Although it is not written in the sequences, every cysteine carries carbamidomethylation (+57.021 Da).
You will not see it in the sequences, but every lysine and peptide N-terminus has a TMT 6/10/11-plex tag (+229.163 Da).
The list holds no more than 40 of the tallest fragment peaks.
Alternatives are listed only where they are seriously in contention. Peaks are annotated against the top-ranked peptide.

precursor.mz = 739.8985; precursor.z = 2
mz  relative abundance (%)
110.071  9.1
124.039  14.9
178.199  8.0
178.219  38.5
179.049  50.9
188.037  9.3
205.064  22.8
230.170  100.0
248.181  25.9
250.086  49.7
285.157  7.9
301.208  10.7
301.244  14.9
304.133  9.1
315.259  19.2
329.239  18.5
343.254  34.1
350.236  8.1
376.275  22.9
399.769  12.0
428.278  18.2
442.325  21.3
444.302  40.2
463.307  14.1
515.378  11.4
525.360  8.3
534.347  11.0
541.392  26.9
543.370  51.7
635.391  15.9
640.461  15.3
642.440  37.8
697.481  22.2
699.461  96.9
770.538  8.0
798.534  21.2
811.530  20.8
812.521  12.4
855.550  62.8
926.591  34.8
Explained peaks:
230.170	whole tag
699.461	b5
855.550	b7
543.370	b3
179.049	y1
250.086	y2
444.302	b2
642.440	b4
926.591	b8
343.254	b1
205.064	GM[+15.9949] internal
798.534	b6
315.259	a1
515.378	a3
304.133	VGM[+15.9949] internal
525.360	b3-H2O
770.538	a6
285.157	GVGA internal
Proposed peptide: ITVVGVGAVGM[+15.9949]AC
Confidence: 99%
Next best: none found
Molecular formula: C60[13C]4H112N15[15N]O19S2
Error: -0.8 ppm
Share of listed intensity explained: 64%
Bond coverage: 10 of 12
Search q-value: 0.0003
Protein match: L-lactate dehydrogenase A chain (Ldha, P06151)
Protein positions: 23-35
Species: Mus musculus
Neutral mass: 1477.782 Da
Residues whose order the peaks leave open: V9-M11

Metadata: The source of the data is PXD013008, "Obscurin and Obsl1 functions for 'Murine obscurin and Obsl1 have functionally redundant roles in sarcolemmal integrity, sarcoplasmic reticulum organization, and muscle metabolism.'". Sample species: Mus musculus. The proteins had been digested by trypsin. The fragmentation method was HCD, and the measurements were made on LTQ Orbitrap Elite.